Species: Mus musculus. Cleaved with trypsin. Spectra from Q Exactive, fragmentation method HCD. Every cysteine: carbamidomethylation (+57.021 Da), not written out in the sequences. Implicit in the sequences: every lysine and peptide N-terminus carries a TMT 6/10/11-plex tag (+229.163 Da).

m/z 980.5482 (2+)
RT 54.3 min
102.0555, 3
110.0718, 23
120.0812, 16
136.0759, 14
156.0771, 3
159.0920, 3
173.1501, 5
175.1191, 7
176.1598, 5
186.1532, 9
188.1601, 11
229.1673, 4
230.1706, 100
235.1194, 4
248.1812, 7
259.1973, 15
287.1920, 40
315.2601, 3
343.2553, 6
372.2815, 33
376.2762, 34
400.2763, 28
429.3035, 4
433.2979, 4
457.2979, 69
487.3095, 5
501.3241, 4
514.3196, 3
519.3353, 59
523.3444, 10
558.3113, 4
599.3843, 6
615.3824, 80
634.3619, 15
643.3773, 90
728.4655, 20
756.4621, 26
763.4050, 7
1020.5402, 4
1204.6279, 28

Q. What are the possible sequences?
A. GIGWIPSGSLEDE[+14.0157]K
P(correct): 90%

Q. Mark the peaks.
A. 376.28 y1, 519.34 y2, 634.36 y3, 763.41 y4, 1020.54 y7, 1204.63 y9, 287.19 b1, 400.28 b2, 457.30 b3, 643.38 b4, 756.46 b5, 501.32 y2-H2O, 259.20 a1, 372.28 a2, 429.30 a3, 615.38 a4, 728.47 a5, 102.06 imm. E, 159.09 imm. W, 230.17 whole tag

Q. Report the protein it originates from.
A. Nebulin (Neb, A0A571BF58), residues 2659 to 2672.

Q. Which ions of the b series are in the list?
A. b1, b2, b3, b4 and b5.